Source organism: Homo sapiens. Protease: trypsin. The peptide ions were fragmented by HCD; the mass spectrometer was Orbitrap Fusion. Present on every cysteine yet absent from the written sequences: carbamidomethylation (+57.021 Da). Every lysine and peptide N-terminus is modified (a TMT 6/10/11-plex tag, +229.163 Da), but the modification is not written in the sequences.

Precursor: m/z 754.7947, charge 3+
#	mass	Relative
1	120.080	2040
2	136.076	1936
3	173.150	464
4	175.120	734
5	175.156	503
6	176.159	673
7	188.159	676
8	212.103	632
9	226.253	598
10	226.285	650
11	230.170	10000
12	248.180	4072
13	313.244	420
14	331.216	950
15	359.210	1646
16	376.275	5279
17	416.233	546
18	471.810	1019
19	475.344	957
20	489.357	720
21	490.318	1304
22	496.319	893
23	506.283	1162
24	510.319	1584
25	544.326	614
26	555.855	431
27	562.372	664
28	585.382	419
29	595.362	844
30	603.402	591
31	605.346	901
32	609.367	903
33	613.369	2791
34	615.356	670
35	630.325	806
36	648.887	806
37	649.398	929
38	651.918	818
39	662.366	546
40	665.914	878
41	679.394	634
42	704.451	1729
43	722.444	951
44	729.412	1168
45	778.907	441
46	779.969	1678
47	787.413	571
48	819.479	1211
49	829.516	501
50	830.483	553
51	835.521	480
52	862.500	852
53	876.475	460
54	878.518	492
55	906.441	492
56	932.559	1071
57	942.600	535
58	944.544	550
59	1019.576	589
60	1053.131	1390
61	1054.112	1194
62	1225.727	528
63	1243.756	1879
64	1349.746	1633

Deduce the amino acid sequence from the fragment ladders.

The precursor, m/z 754.7947 with charge state 3+, has neutral mass 2261.362 Da.

y series (read from the C-terminus; start 19.018, water plus a proton):
y1 376.275: +357.257 = K(+229.16)
y2 490.318: +114.043 = N
y3 603.402: +113.084 = L/I
y4 704.451: +101.049 = T
y5 819.479: +115.028 = D
y6 932.559: +113.080 = L/I
y ion 1243.756: +311.197 = an open gap
From the last y ion up to MH+: 1018.61 = an open gap

The b series goes from the N-terminus, and its starting value is a proton (1.007):
b1 359.210: +358.203 = E with the terminal +229.16
b2 506.283: +147.073 = F
b3 605.346: +99.063 = V
b4 662.366: +57.020 = G

Joining the ladders at b 662.366 and y 1243.756: 357.25 = K(+229.16)

Result: EFVGK<311.197>LDTLNK, incomplete where a mass is shown. L stands for leucine or isoleucine, which have the same mass.

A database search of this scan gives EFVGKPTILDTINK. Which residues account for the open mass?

Gap 311.197 -> PTI (311.185)
Calculated mass 2261.360 Da; observed 2261.362 Da.

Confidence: 99%
Matched peaks: 120.080 imm. F | 230.170 cleaved tag | 331.216 a(1) | 359.210 b(1) | 376.275 y(1) | 490.318 y(2) | 506.283 b(2) | 510.319 b(5)^2 | 603.402 y(3) | 605.346 b(3) | 609.367 b(7)^2 | 613.369 y(9)-H2O^2 | 662.366 b(4) | 665.914 b(8)^2 | 704.451 y(4) | 722.444 b(9)^2 | 779.969 b(10)^2 | 819.479 y(5) | 829.516 y(11)^2 | 830.483 b(11)^2 | 878.518 b(12)-NH3^2 | 932.559 y(6) | 1225.727 y(9)-H2O | 1243.756 y(9)